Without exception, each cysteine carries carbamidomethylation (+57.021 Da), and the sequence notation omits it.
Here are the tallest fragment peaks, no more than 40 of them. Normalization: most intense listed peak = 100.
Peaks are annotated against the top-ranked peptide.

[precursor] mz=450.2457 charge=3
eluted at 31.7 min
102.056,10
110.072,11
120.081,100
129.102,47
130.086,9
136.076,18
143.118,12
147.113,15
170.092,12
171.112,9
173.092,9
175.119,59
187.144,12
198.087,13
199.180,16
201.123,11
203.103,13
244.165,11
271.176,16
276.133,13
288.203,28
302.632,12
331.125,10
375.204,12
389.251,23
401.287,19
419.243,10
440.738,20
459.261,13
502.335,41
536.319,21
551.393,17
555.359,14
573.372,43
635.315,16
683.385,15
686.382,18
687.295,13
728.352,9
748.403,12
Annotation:
m/z 120.08: immonium F
m/z 173.09: int. AT
m/z 175.12: y(1)
m/z 201.12: int. VT
m/z 271.18: y(2)-NH3
m/z 276.13: b(2)
m/z 288.20: y(2)
m/z 331.13: int. TND
m/z 375.20: b(3)
m/z 401.29: y(3)
m/z 502.34: y(4)
m/z 555.36: y(5)-H2O
m/z 573.37: y(5)
Top candidate: QFVTNDAATILR [99%]
Chemical formula: C59H97N17O19; Calculated monoisotopic mass: 1347.7147 Da; Matched intensity: 48%; Cleavages seen: 7 of 11; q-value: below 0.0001; Stretches of unproven order: Q1-F2, T4-A7

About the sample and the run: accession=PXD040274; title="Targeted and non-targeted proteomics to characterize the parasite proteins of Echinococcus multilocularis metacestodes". The sample material stems from Echinococcus multilocularis. Sample conditions: material: metacestode vesicle tissue; method: nanoLC C18, Q Exactive, data-dependent label-free. Digestion enzyme: trypsin. Fragment ions were generated by HCD.